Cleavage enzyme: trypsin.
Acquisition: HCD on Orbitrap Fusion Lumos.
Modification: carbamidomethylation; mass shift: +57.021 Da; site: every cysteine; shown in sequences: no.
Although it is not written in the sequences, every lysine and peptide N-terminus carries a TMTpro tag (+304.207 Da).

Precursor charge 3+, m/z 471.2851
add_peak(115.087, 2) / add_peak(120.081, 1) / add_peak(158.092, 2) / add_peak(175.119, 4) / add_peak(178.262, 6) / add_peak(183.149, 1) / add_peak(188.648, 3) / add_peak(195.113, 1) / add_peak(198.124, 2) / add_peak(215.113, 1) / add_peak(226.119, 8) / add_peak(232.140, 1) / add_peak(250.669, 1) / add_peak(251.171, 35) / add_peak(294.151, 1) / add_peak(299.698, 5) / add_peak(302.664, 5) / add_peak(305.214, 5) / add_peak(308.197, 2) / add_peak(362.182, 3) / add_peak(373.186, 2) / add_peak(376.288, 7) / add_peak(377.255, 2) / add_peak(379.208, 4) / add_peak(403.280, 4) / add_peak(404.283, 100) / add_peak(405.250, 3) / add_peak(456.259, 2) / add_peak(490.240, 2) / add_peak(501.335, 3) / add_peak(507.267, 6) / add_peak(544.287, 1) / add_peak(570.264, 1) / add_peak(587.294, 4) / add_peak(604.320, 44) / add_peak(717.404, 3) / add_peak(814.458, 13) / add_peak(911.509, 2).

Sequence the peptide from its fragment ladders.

The uncharged mass of the precursor at m/z 471.2851 (3+) is 1410.833 Da.

From a start of water plus a proton (19.018), the y ions read from the C-terminal end:
y1 175.119: +156.101 = R
y2 232.140: +57.021 = G
y3 379.208: +147.068 = F
y4 507.267: +128.059 = Q
y5 604.320: +97.053 = P
y6 717.404: +113.084 = L/I
y7 814.458: +97.054 = P
y8 911.509: +97.051 = P
MH+ exceeds the last y ion by 500.33, corresponding to possibly P + V, after taking off the terminal +304.21

For the b series, read from the N-terminus and start from a proton (1.007):
b1 404.283: +403.276 = V with the terminal +304.21
b2 501.335: +97.052 = P

It matches VPPPLPQFGR, which is 1410.831 Da by calculation. These steps cannot tell L from I.

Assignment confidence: 99%
Fragment matches: 120.081 imm. F | 158.092 y1-NH3 | 175.119 y1 | 195.113 int PP | 198.124 int PQ-CO | 215.113 y2-NH3 | 226.119 int PQ | 232.140 y2 | 294.151 y5-NH3²⁺ | 302.664 y5²⁺ | 305.214 whole tag | 308.197 int PPL | 362.182 y3-NH3 | 373.186 int PQF | 376.288 a1 | 379.208 y3 | 404.283 b1 | 405.250 int PPPL | 456.259 y8²⁺ | 490.240 y4-NH3 | 501.335 b2 | 507.267 y4 | 587.294 y5-NH3 | 604.320 y5 | 717.404 y6 | 814.458 y7 | 911.509 y8